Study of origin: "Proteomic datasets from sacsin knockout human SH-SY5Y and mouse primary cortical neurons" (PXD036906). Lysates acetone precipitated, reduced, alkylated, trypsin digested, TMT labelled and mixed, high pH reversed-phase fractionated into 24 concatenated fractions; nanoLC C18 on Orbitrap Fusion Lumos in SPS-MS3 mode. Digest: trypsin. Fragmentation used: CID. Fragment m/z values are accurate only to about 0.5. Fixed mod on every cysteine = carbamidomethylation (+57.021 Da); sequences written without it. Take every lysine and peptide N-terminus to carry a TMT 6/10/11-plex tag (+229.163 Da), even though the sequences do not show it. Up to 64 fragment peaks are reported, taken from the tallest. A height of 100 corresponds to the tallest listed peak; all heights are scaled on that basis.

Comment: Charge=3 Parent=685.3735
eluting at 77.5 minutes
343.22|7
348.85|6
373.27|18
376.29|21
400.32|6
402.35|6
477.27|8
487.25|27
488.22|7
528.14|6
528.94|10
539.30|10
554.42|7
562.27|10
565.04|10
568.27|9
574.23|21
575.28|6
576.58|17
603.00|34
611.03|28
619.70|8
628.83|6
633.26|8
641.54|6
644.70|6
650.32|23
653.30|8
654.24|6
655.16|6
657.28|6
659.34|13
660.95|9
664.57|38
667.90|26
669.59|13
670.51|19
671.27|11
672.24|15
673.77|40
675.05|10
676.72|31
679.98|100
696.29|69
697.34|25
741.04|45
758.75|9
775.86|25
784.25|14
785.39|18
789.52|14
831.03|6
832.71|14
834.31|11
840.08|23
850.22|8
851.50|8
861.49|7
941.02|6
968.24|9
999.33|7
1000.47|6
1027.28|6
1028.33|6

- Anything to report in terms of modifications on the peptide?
  No modifications to list.

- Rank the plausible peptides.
  LGPAQPGPCLFLSNPTR, confident

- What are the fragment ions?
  {"343.22": "b1", "373.27": "y3", "400.32": "b2", "487.25": "y4", "488.22": "y4 iso1", "568.27": "b4", "574.23": "y5", "575.28": "y5 iso1", "603.00": "y10++", "611.03": "b10++", "679.98": "y12++", "696.29": "b5", "697.34": "b5 iso1", "741.04": "b12++", "784.25": "b13++", "834.31": "y7"}

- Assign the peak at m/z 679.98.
  It is y12++ at m/z 679.98: the last 12 residues (PGPCLFLSNPTR), charge 2+.

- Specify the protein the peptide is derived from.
  C-Jun-amino-terminal kinase-interacting protein 2 (Mapk8ip2, Q9ERE9), residues 430 to 446.

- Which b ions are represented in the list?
  b1, b2, b4, b5, b10, b12 and b13.